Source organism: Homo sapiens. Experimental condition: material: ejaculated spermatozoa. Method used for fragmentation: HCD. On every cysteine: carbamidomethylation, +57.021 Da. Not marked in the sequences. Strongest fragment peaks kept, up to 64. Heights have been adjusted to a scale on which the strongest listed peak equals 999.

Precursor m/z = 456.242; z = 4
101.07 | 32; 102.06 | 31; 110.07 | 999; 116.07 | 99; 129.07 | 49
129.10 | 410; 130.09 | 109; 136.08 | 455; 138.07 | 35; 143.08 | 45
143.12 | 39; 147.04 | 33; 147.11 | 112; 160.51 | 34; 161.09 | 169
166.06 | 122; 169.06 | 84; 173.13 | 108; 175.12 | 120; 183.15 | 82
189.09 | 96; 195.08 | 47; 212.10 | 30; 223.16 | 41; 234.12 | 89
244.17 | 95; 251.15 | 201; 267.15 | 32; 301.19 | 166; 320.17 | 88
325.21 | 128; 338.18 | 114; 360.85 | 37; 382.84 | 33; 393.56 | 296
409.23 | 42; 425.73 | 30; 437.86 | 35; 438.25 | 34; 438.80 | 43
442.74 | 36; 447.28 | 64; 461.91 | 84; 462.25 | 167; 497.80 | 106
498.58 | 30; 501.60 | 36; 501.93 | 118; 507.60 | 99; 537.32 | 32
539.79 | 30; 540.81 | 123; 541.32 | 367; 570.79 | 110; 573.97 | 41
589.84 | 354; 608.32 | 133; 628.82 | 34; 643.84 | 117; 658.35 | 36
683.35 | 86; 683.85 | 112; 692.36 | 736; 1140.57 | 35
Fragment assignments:
  147.11 y1
  244.17 y2
  301.19 y3
  438.25 y4
  539.79 y9++
  608.32 y10++
  643.84 y11++
  692.36 y12++
  461.91 y12+++
  507.60 y13+++
  189.09 b2
  129.10 y1-H2O
  130.09 y1-NH3
  683.85 b12-H2O++
  161.09 a2
  223.16 internal LH-CO
  251.15 internal LH
  320.17 internal SLH-H2O
  338.18 internal SLH
  101.07 Imm-Q
  110.07 Imm-H
Peptide: TSLHPAHQDRLQHGPK (confidence 0.99)
Elemental formula: C78H124N28O23
Calculated mass: 1820.9394 Da
From protein: Semenogelin-2 (SEMG2, Q02383)
Order not shown by the fragments: T1-S2, Q8-Q12